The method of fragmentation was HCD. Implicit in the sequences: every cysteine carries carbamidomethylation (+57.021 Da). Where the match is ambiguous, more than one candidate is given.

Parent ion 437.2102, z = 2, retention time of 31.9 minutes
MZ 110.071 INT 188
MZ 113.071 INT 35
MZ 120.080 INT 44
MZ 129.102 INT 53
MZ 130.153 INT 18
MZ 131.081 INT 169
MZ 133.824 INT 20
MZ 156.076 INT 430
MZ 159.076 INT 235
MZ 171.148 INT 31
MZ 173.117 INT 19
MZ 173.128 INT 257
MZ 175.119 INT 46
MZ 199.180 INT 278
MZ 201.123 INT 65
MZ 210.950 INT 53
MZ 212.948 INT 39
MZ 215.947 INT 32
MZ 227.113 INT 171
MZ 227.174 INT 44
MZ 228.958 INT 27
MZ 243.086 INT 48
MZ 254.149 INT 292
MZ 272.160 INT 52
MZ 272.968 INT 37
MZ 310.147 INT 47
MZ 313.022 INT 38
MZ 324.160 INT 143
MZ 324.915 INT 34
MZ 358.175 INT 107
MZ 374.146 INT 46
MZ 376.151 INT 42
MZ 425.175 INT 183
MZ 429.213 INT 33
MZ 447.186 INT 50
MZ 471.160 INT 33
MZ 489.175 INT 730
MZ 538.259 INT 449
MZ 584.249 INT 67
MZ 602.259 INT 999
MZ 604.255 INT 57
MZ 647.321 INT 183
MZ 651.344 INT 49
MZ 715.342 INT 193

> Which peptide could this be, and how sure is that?
ASILDM[Oxidation]AH (secure, 99%)

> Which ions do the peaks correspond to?
y1 = 156.076, y2 = 227.113, y3 = 374.146, y4 = 489.175, y5 = 602.259, y6 = 715.342, y6^2 = 358.175, b2 = 159.076, b3 = 272.160, y3-CH4SO = 310.147, y4-CH4SO = 425.175, y4-H2O = 471.160, y5-CH4SO = 538.259, y5-H2O = 584.249, y6-CH4SO = 651.344, b3-H2O = 254.149, a2 = 131.081, SI-CO internal = 173.128, IL-CO internal = 199.180, SI internal = 201.123, IL internal = 227.174, LDM[Oxidation] internal = 376.151, LDM[Oxidation]A internal = 447.186, immonium H = 110.071

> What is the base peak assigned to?
What appears at m/z 602.259 is y5, namely the last 5 residues (LDMAH), charge 1+.